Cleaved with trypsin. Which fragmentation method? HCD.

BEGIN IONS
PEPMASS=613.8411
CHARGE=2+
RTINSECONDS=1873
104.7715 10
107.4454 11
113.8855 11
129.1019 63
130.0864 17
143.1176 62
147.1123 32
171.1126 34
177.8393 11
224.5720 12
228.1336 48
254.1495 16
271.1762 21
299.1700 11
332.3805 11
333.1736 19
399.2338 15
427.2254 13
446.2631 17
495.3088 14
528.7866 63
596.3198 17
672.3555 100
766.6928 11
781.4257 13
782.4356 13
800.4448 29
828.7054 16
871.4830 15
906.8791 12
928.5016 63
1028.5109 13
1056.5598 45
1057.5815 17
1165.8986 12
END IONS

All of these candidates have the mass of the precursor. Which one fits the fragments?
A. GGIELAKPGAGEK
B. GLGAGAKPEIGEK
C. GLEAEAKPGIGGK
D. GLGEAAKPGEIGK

Selected: B, GLGAGAKPEIGEK. Series b and y, matched ions: 3 for A, 14 for B, 5 for C and 7 for D.

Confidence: 99%
Fragment annotation: y1-H2O at 129.1019, y1-NH3 at 130.0864, a2 at 143.1176, y1 at 147.1123, b2 at 171.1126, b3 at 228.1336, a4 at 271.1762, b4 at 299.1700, y3 at 333.1736, a6 at 399.2338, b6 at 427.2254, y4 at 446.2631, y11^2+ at 528.7866, y6 at 672.3555, b9 at 781.4257, y7-H2O at 782.4356, y7 at 800.4448, y8 at 871.4830, y9 at 928.5016, y11 at 1056.5598